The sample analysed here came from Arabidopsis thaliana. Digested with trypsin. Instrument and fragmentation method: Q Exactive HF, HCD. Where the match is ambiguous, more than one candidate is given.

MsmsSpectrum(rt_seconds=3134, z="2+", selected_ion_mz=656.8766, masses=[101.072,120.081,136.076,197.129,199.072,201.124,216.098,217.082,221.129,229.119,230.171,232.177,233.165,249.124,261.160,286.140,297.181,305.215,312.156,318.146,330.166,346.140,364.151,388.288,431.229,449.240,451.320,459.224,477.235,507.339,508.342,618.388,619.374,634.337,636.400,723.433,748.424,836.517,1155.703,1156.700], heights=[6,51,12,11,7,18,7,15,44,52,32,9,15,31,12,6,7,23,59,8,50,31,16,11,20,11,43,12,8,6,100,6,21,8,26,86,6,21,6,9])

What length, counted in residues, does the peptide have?
9 amino acid residues.

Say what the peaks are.
508.34 y(2)+, 723.43 y(4)+, 312.16 b(3)-H2O+, 229.12 b(2)+, 120.08 immonium F, 330.17 b(3)+, 221.13 int(TF-CO), 451.32 y(1)+, 249.12 int(TF), 346.14 int(DTF-H2O), 636.40 y(3)+, 305.22 cleaved tag, 836.52 y(5)+, 619.37 y(3)-NH3+, 201.12 a(2)+, 364.15 int(DTF), 233.17 int(FL-CO), 217.08 int(DT), 261.16 int(FL), 459.22 b(4)-H2O+, 449.24 a(4)+, 477.24 b(4)+, 199.07 int(DT-H2O), 216.10 int(SQ), 101.07 immonium Q, 618.39 y(3)-H2O+

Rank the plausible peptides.
LDTFLSQGK[+304.2071] [0.99]

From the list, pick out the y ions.
y1, y2, y3, y4 and y5.

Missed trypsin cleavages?
There are none.